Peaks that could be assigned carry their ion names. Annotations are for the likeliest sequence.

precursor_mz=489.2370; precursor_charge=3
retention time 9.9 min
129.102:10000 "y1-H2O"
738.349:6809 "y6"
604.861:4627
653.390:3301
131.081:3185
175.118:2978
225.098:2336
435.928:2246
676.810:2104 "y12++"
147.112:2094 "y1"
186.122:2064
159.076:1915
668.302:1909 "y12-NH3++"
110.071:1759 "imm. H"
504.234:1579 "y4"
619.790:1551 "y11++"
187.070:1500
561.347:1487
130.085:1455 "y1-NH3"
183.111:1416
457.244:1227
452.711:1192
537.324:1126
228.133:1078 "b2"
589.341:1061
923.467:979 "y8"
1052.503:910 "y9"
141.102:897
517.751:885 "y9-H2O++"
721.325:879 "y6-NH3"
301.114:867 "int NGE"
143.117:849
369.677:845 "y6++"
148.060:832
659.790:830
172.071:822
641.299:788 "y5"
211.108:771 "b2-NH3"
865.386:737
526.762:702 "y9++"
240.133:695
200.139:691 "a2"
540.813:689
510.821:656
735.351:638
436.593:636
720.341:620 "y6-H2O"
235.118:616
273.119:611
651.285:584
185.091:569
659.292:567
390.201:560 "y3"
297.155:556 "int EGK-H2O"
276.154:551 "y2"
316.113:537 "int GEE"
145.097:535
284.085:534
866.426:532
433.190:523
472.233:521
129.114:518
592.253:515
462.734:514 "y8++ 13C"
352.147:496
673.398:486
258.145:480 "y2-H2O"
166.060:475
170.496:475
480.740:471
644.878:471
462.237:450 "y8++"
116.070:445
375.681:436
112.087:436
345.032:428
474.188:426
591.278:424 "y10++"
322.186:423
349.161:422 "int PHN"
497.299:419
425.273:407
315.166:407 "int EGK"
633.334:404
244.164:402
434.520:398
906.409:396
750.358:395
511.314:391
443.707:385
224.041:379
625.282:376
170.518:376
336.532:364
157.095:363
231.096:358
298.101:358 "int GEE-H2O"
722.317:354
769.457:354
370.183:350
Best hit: INGEEGKPHNNEK - 99%
Mods: none; Formula: C60H96N20O23; Calculated monoisotopic mass: 1464.6957 Da; Precursor mass error: -4.5 ppm; Intensity explained: 43%; Source protein: Probable JmjC domain-containing histone demethylation protein 2C (JMJD1C, Q15652); Stretches of unproven order: G6-K7

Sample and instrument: Sample organism: Homo sapiens. Conditions of this sample: strain: A549; material: cell lysate immunoprecipitate; extract: anti-FLAG immunoprecipitation. The proteins had been digested by trypsin. The peptide ions were fragmented by HCD; the mass spectrometer was Orbitrap Exploris 480.